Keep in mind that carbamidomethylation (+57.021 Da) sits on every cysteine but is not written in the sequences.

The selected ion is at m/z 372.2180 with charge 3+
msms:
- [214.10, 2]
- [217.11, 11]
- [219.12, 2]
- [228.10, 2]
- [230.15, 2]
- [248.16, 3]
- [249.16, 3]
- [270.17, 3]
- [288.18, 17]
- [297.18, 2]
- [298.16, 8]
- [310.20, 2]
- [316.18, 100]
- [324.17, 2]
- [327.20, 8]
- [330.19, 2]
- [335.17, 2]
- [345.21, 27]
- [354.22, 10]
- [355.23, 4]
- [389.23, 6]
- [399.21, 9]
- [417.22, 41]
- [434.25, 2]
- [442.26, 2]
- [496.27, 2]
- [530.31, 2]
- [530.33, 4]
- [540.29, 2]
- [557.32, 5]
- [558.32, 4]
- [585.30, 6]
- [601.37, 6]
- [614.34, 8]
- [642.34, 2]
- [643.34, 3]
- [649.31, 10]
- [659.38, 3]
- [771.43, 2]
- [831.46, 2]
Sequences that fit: not identified

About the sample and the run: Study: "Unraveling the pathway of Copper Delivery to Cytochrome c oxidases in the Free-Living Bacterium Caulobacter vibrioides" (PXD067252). Organism of origin: Caulobacter vibrioides NA1000. For digestion, trypsin was used. Spectrometer: timsTOF Pro.